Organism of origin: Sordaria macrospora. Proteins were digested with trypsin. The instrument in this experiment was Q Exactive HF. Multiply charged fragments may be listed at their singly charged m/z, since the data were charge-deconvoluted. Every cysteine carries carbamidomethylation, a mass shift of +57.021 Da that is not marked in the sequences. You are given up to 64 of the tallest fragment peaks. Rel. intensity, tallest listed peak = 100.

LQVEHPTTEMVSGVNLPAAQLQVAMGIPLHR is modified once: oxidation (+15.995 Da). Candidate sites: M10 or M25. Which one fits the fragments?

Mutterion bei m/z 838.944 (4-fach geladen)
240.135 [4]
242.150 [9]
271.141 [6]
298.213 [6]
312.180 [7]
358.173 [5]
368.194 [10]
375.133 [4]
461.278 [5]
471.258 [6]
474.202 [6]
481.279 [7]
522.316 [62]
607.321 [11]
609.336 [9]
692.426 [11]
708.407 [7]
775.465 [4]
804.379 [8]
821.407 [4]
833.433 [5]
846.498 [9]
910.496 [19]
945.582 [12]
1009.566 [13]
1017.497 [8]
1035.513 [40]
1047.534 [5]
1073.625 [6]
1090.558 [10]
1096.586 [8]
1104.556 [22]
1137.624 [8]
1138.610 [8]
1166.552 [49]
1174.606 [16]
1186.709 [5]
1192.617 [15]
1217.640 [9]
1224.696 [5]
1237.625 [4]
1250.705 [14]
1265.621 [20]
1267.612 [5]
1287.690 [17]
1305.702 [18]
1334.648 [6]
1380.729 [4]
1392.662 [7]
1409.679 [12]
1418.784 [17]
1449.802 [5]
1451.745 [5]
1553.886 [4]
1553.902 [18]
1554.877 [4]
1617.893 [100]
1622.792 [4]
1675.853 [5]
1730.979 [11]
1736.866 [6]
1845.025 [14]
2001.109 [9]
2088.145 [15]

M25 fits b10 at 1166.552, b11 at 1265.621 and y15 at 1617.893; the alternative, M10, fails to. The modification sits at M25, so the peptide is LQVEHPTTEMVSGVNLPAAQLQVAM(+15.99)GIPLHR.

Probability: 99%
Marked peaks: 1617.893 -> y15, 522.316 -> y4, 1166.552 -> b10, 1035.513 -> b9, 1265.621 -> b11, 910.496 -> y8, 1553.902 -> y15-CH4SO, 2088.145 -> y20, 1250.705 -> y11, 1845.025 -> y17, 1009.566 -> y9, 1409.679 -> b13, 1730.979 -> y16, 607.321 -> b5, 692.426 -> y6, 368.194 -> internal PAAQ, 2001.109 -> y19, 242.150 -> b2, 846.498 -> y8-CH4SO, 609.336 -> internal PAAQLQ, 1017.497 -> b9-H2O, 1137.624 -> y10, 312.180 -> y2, 1392.662 -> b13-NH3, 481.279 -> internal PAAQL, 271.141 -> internal GVN, 1334.648 -> b12-H2O, 1073.625 -> y10-CH4SO, 358.173 -> internal SGVN, 1449.802 -> y13, 1186.709 -> y11-CH4SO, 1622.792 -> b15, 775.465 -> y7-CH4SO, 1237.625 -> a11, 240.135 -> internal PAA